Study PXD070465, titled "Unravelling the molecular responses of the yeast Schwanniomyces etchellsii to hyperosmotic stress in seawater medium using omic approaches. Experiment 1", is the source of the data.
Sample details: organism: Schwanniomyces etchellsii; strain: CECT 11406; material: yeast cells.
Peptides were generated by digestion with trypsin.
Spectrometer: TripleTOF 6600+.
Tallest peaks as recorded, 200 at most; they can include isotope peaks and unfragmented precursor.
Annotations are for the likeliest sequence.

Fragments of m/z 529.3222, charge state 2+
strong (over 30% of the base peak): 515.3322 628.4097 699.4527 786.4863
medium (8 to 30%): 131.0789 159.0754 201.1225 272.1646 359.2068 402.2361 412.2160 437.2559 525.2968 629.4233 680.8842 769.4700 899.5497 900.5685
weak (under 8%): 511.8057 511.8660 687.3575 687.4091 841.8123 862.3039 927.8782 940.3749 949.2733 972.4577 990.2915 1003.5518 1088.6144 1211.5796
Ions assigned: {"131.0789": "a2", "159.0754": "b2", "201.1225": "internal LS", "272.1646": "b3", "412.2160": "b5-H2O", "515.3322": "y4", "525.2968": "b6-H2O", "628.4097": "y5", "699.4527": "y6", "769.4700": "b8", "786.4863": "y7", "899.5497": "y8"}
Best hit: SALSAILLNR
Confidence: 99%
Also possible: none
Elemental formula: C46H84N14O14 | Explained intensity: 70% | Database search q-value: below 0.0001 | Observed mass: 1056.630 Da | Order taken from the database: S1-A2, N9-R10